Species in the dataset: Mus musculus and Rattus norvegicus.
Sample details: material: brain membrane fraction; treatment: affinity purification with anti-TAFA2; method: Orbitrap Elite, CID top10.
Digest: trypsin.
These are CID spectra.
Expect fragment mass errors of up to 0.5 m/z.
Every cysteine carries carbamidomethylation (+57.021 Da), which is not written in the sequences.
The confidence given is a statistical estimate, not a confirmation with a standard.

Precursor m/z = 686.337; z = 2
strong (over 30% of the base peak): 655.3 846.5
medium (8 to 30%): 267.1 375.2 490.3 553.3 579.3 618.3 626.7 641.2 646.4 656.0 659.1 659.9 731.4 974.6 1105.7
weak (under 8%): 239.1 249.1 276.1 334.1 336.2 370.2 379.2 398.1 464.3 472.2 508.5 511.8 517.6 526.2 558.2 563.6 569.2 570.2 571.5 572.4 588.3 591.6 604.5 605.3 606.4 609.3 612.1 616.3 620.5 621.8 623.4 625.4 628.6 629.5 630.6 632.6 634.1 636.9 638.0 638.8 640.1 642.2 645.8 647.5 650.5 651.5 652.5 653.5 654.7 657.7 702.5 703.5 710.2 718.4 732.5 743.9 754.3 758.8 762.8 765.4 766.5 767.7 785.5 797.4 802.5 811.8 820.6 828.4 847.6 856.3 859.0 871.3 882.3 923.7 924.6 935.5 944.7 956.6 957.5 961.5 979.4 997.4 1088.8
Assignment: (+27.99)-THMQDLKDVTR, probability 80%; alternatively T(+27.99)HMQDLKDVTR, probability 5%
The fragments leave the site open.
Fragment ions for the leading candidate: {"239.1": "a2", "249.1": "b2-H2O", "267.1": "b2", "276.1": "y2", "370.2": "a3", "375.2": "y3", "398.1": "b3", "490.3": "y4", "526.2": "b4", "553.3": "y9++", "618.3": "y5", "641.2": "b5", "642.2": "b5 isotope", "731.4": "y6", "732.5": "y6 isotope", "754.3": "b6", "828.4": "y7-H2O", "846.5": "y7", "847.6": "y7 isotope", "882.3": "b7", "957.5": "y8-NH3", "974.6": "y8", "979.4": "b8-H2O", "997.4": "b8", "1105.7": "y9"}